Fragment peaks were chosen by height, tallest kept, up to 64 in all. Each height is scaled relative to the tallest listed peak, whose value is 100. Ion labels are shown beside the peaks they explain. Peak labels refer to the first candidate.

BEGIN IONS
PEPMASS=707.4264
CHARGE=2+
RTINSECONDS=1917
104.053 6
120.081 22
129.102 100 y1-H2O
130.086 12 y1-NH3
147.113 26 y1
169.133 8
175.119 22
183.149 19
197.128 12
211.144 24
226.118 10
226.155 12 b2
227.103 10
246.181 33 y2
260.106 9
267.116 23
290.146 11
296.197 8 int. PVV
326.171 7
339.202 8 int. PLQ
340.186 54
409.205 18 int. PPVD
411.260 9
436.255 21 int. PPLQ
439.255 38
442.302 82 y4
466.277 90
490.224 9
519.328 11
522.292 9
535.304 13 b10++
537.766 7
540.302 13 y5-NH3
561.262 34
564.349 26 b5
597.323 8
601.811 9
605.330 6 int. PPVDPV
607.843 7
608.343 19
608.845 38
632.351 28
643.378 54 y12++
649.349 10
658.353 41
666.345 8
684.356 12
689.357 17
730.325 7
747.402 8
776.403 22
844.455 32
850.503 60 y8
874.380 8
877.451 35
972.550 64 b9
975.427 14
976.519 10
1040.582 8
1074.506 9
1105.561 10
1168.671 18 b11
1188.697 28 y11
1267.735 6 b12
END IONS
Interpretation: KPPLQPPVDPVVK [confident, 99%]
Modifications: none | Chemical formula: C67H112N16O17 | Calculated monoisotopic mass: 1412.8391 Da | Mass error: -0.6 ppm | Share of listed intensity explained: 43% | Bond coverage: 7 of 12 | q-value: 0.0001 | Stretches of unproven order: P3-Q5, P6-D9

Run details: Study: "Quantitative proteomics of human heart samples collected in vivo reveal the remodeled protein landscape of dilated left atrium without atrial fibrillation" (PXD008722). The origin of the sample is Homo sapiens. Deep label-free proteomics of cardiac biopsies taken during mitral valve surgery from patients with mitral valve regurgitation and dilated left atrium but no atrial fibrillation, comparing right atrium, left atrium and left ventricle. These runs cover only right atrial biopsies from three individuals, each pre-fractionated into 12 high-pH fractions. Sample conditions: material: right atrium biopsy; clinical group: mitral valve regurgitation; fraction: 2. Digestion enzyme: trypsin. Spectra from Q Exactive, fragmentation method HCD.